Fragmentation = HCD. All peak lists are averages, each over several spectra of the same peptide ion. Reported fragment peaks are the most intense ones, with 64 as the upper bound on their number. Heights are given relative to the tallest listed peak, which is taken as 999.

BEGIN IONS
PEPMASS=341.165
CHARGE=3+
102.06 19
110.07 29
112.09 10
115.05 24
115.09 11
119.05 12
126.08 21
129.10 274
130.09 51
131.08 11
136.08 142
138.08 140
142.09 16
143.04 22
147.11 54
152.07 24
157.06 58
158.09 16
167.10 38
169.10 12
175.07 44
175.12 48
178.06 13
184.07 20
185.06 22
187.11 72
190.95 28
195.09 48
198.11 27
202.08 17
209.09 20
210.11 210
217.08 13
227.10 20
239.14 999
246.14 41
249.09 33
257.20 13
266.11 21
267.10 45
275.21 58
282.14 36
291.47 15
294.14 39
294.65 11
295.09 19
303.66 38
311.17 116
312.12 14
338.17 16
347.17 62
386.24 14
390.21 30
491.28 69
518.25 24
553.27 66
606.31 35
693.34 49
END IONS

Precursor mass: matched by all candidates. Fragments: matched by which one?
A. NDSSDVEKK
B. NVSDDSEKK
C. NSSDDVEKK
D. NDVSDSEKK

Candidate D. Match counts for b and y ions: 2 for A, 6 for B, 3 for C and 8 for D.

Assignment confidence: confident
Assigned peaks:
m/z 102.06: Imm-E
m/z 129.10: y1-H2O
m/z 130.09: y1-NH3
m/z 147.11: y1
m/z 202.08: a2
m/z 246.14: y4++
m/z 257.20: y2-H2O
m/z 275.21: y2
m/z 294.65: y5-H2O++
m/z 303.66: y5++
m/z 312.12: b3-NH3
m/z 338.17: y6-H2O++
m/z 347.17: y6++
m/z 386.24: y3-H2O
m/z 491.28: y4
m/z 606.31: y5
m/z 693.34: y6